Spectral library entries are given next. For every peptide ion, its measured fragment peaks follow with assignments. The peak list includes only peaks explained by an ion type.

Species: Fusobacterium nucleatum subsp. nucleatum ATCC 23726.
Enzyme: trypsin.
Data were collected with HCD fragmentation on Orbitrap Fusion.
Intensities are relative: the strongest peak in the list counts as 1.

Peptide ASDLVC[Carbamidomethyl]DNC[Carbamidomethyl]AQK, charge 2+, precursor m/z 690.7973
[129.102:0.164][y1-H2O]  [130.086:0.072][y1-NH3]  [131.082:0.067][a2]  [133.043:0.048][immonium C(cam)]  [141.066:0.117][b2-H2O]  [147.113:0.149][y1]  [159.077:0.093][b2]  [200.103:0.045][int AQ]  [201.124:0.201][int DL-CO]  [203.066:0.047][int SD]
[229.119:0.156][int DL]  [256.093:0.652][b3-H2O]  [257.161:0.077][y2-H2O]  [258.145:0.133][y2-NH3]  [274.104:1.000][b3]  [275.081:0.052][int NC[Carbamidomethyl]]  [275.172:0.087][y2]  [276.065:0.062][int C[Carbamidomethyl]D]  [316.151:0.158][int SDL]  [346.209:0.130][y3]
[359.193:0.310][a4]  [360.135:0.048][int C[Carbamidomethyl]AQ]  [387.188:0.220][b4]  [390.109:0.151][int C[Carbamidomethyl]DN]  [506.240:0.145][y4]  [550.140:0.104][int C[Carbamidomethyl]DNC[Carbamidomethyl]]  [603.256:0.046][y5-NH3]  [620.284:0.238][y5]  [735.311:0.232][y6]  [878.316:0.123][y7-NH3]
[895.342:0.872][y7]  [994.410:0.396][y8]  [1107.494:0.045][y9]
Posterior probability: 0.99

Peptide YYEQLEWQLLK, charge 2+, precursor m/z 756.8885
[129.103:0.101][y1-H2O]  [130.087:0.083][y1-NH3]  [136.076:1.000][immonium Y]  [147.113:0.157][y1]  [159.092:0.287][immonium W]  [215.139:0.031][int LE-CO]  [240.098:0.081][int EQ-H2O]  [242.150:0.080][int QL]  [243.134:0.062][int LE]  [258.109:0.057][int EQ]
[260.197:0.084][y2]  [265.119:0.051][int YE-CO]  [293.114:0.066][int YE]  [298.119:0.070][int EW-H2O]  [299.139:0.668][a2]  [315.146:0.114][int WQ]  [316.129:0.031][int EW]  [327.134:0.158][b2]  [353.183:0.072][int EQL-H2O]  [371.193:0.049][int EQL]
[373.282:0.110][y3]  [421.173:0.041][int YEQ]  [426.177:0.068][int EWQ-H2O]  [428.230:0.070][int WQL]  [444.188:0.066][int EWQ]  [456.178:0.047][b3]  [484.314:0.048][y4-NH3]  [501.340:0.075][y4]  [557.272:0.095][int QLEW]  [687.419:0.126][y5]
[816.461:0.123][y6]  [929.544:0.091][y7]  [1040.577:0.054][y8-NH3]  [1057.596:0.040][y8]  [1186.643:0.079][y9]
Posterior probability: 0.99

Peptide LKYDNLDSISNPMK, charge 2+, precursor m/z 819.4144
[136.076:0.429][immonium Y]  [147.113:0.518][y1]  [225.160:0.659][b2-NH3]  [242.187:0.344][b2]  [278.154:0.184][y2]  [375.207:1.000][y3]  [393.142:0.163][int YDN]  [405.251:0.245][b3]  [489.250:0.174][y4]  [520.278:0.137][b4]
[576.282:0.418][y5]  [776.399:0.317][y7]  [891.425:0.329][y8]  [1004.509:0.147][y9]  [1118.550:0.192][y10]  [1233.578:0.237][y11]  [1396.642:0.328][y12]
Posterior probability: 0.99

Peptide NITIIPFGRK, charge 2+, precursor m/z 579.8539
[120.081:0.524][immonium F]  [129.102:0.306][y1-H2O]  [130.086:0.106][y1-NH3]  [147.113:0.154][y1]  [187.144:0.233][int IT-CO]  [200.140:1.000][a2]  [215.139:0.342][int IT]  [228.135:0.419][b2]  [302.683:0.076][y5++]  [311.172:0.446][b3-H2O]
[329.183:0.182][b3]  [424.257:0.174][b4-H2O]  [458.253:0.059][int PFGR]  [587.332:0.214][y5-NH3]  [604.358:0.955][y5]  [717.443:0.396][y6]  [830.527:0.292][y7]  [931.575:0.772][y8]
Posterior probability: 0.99

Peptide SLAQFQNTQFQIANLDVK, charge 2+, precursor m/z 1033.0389
[173.129:0.908][a2]  [201.124:1.000][b2]  [246.182:0.607][y2]  [272.161:0.427][b3]  [343.162:0.154][int NLD]  [347.172:0.158][int AQF]  [361.209:0.364][y3]  [400.220:0.277][b4]  [404.194:0.223][int QFQ]  [414.200:0.233][int ANLD]
[474.294:0.268][y4]  [491.227:0.146][int FQNT]  [547.290:0.162][b5]  [588.336:0.495][y5]  [659.375:0.913][y6]  [772.459:0.431][y7]  [883.491:0.175][y8-NH3]  [900.517:0.221][y8]  [1047.585:0.383][y9]  [1276.690:0.173][y11]
[1390.734:0.224][y12]
Posterior probability: 0.99